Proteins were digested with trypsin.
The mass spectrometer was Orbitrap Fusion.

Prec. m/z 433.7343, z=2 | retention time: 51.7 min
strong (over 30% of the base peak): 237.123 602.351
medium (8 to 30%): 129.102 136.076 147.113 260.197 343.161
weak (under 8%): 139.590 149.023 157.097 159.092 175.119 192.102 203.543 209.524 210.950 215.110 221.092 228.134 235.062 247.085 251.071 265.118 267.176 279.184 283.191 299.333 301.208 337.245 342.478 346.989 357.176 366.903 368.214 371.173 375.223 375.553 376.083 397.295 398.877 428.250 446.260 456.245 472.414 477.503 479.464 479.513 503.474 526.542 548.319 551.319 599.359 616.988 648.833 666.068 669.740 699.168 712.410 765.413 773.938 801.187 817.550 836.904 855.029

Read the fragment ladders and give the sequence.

For precursor m/z 433.7343 and charge 2+: neutral mass 865.454 Da.

From a start of water plus a proton (19.018), the y ions read from the C-terminal end:
y1 147.113: +128.095 = K
y2 260.197: +113.084 = L/I
y3 375.223: +115.026 = D
y4 446.260: +71.037 = A
y? 602.351: +156.091 = tentatively R, or G + V, order unknown
y? 765.413: +163.062 = Y
Gap from the last y ion to MH+: 101.05 = T

That gives TY{156.091}ADLK; these steps do not settle the rest. L is written for L/I.

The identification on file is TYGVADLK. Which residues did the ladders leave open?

The gap of 156.091 is GV, calculated 156.090.
The whole peptide comes to 865.455 Da, against 865.454 measured.

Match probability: 0.99
Peaks accounted for:
y1-H2O: 129.10
imm. Y: 136.08
y1: 147.11
int. GV: 157.10
int. YG: 221.09
int. GVA: 228.13
a2: 237.12
y2: 260.20
b2: 265.12
int. GVAD: 343.16
y3: 375.22
y4-H2O: 428.25
y4: 446.26
y6: 602.35
y7: 765.41